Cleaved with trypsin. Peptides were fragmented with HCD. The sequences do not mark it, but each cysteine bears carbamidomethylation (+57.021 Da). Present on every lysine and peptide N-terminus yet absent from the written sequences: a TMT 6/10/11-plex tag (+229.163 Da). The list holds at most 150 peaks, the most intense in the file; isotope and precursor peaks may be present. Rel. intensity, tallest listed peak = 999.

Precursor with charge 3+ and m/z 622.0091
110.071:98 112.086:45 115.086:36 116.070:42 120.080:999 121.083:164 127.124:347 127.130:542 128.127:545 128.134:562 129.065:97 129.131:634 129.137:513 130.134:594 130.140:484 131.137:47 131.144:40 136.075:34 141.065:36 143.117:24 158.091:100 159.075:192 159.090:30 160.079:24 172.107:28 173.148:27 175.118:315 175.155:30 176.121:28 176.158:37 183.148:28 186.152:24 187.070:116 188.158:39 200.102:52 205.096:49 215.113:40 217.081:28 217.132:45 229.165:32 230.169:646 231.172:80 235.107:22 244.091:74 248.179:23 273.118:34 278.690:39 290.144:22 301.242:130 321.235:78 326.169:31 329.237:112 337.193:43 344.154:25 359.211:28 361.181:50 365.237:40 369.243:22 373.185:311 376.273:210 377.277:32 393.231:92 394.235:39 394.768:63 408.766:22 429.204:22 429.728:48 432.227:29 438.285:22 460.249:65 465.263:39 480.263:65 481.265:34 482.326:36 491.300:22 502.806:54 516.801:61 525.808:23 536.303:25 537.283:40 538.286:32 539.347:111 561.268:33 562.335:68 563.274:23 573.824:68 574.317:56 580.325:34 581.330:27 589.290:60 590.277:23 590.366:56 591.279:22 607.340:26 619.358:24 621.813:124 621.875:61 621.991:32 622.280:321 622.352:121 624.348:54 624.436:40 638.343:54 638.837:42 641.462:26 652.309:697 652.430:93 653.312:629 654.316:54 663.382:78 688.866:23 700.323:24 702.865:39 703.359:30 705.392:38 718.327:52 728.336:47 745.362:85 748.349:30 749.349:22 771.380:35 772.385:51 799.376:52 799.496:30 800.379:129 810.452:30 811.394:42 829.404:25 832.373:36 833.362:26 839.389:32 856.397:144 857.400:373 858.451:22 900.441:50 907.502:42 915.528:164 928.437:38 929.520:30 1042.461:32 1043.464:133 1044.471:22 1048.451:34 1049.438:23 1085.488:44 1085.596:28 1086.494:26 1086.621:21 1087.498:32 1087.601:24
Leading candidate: ERDDLVPFTGEK
Match confidence: 0.99
Modifications: only the fixed ones; Elemental formula: C77[13C]8H136N18[15N]2O26; Calculated monoisotopic mass: 1863.0144 Da; Mass error: -4.8 ppm; Backbone bonds with an ion: 8 of 11; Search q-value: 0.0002; Order not fixed by the main ion series: R2-D4, G10-E11
Annotated peaks:
mz,ion
112.086,immonium R-NH3
120.080,immonium F
121.083,immonium F isotope
127.124,tag reporter
127.130,tag reporter
128.127,tag reporter
128.134,tag reporter
129.131,tag reporter
129.137,tag reporter
130.134,tag reporter
130.140,tag reporter
131.137,tag reporter
131.144,tag reporter
230.169,whole tag
231.172,whole tag isotope
359.211,b1
373.185,b4^2
376.273,y1
377.277,y1 isotope
429.728,b5^2
562.335,y3
663.382,y4
728.336,b4-NH3
745.362,b4
810.452,y5
858.451,b5
907.502,y6